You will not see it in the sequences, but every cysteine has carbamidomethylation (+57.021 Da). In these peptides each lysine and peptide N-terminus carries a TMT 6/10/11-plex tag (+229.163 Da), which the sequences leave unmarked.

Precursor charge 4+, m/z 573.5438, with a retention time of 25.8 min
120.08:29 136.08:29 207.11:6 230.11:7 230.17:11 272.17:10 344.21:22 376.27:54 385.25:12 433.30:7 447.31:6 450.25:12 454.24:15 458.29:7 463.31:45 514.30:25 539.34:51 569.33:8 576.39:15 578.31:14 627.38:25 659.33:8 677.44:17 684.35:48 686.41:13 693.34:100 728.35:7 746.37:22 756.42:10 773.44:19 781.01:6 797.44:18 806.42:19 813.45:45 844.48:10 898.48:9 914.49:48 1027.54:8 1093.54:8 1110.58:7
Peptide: NPQDITQEEYASFYK (99%)
Mass error: -2.7 ppm | Share of listed intensity explained: 38% | Bond coverage: 10 of 14 | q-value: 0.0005 | Protein: Heat shock protein hsp90-like protein (CTHT_0068330, G0SH15) | Protein's organism: Chaetomium thermophilum | Order taken from the database: P2-Q3, Q7-Y10
Peak labels:
  376.27 y1
  539.34 y2
  686.41 y3
  773.44 y4
  844.48 y5
  344.21 b1
  569.33 b3
  684.35 b4
  797.44 b5
  898.48 b6
  120.08 imm. F
  136.08 imm. Y
  230.17 whole tag

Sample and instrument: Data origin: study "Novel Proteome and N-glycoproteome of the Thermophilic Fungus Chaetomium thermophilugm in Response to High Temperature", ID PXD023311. Derived from Thermochaetoides thermophila. Sample conditions: strain: CGMCC 3.17990; material: mycelium; medium: CCM medium; time: 3 days growth; temperature: 30, 50 and 55 °C mixed in one TMT set; fraction: 12. Protease used: trypsin. Note that the data were acquired on Q Exactive Plus with HCD fragmentation.